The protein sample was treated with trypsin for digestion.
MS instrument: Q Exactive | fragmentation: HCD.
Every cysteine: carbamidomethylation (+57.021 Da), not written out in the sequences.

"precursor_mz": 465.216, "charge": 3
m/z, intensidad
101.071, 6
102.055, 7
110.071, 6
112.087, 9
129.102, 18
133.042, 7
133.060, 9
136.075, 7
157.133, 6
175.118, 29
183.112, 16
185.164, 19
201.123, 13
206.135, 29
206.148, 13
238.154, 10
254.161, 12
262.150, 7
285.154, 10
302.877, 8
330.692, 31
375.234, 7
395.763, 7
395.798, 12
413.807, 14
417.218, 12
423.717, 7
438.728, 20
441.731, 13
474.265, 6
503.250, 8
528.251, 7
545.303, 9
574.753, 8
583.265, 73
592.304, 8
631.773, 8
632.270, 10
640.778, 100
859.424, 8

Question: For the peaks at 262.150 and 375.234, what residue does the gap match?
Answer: Here the gap is 113.084, a match for leucine or isoleucine (L/I) with its residue mass of 113.084.

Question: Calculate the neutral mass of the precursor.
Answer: Taking the proton mass 1.00728 off the m/z and then multiplying by 3 gives 1392.626 Da.

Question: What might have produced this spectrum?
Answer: {"LDCETDREISR": "99%"}

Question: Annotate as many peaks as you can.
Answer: Imm-E at 102.055, Imm-R-NH3 at 112.087, Imm-C(cam) at 133.042, y1 at 175.118, a2 at 201.123, y2 at 262.150, y5^2 at 330.692, y3 at 375.234, y7^2 at 438.728, y8^2 at 503.250, y9-NH3^2 at 574.753, y9^2 at 583.265, y10-H2O^2 at 631.773, y10-NH3^2 at 632.270, y10^2 at 640.778, y7-NH3 at 859.424

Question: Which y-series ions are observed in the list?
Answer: y1, y2, y3, y5, y7, y8, y9 and y10.

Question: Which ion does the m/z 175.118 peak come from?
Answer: m/z 175.118 corresponds to y1, i.e. the last residue (R), charge 1+.